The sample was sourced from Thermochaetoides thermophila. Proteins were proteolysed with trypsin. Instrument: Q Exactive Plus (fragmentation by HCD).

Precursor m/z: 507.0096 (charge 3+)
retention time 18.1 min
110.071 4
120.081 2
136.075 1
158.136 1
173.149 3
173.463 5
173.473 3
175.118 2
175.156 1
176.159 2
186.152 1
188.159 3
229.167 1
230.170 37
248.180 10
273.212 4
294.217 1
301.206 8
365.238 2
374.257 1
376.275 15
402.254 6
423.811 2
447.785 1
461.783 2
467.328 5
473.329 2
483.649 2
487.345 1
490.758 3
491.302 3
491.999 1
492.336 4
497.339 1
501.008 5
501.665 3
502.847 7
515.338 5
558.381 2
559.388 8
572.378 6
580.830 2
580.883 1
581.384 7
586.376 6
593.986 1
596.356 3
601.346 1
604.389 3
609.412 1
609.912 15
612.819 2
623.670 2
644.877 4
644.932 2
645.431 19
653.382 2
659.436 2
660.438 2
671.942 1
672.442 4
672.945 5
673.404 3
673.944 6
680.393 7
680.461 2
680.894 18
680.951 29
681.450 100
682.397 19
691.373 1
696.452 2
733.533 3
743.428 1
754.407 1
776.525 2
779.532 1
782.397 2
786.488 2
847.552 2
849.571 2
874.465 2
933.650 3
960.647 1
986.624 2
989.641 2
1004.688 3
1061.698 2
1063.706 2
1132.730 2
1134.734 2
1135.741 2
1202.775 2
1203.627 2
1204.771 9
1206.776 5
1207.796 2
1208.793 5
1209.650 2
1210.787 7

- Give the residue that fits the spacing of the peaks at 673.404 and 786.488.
  That is a gap of 113.084, so it matches leucine or isoleucine (L/I) (residue mass 113.084).

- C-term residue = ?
  It is lysine (K).

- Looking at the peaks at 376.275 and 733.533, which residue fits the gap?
  The peaks are 357.258 apart, matching lysine (K) with a TMT 6/10/11-plex tag with residue mass 357.258.

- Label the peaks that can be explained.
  {"whole tag": 230.170, "a1+": 273.212, "b1+": 301.206, "a2+": 374.257, "y1+": 376.275, "b2+": 402.254, "y3++": 423.811, "y4++": 467.328, "a3+": 487.345, "precursor-H2O+++": 501.008, "y5++": 502.847, "b3+": 515.338, "a4+": 558.381, "y6++": 559.388, "b7++": 572.378, "b4+": 586.376, "y7++": 609.912, "b5+": 673.404, "y2+": 733.533, "b6+": 786.488, "y4+": 933.650, "y5+": 1004.688}

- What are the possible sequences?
    [TMT6plex]-ATLASLK[TMT6plex]K[TMT6plex] | 99%

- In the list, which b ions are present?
  b1, b2, b3, b4, b5, b6 and b7.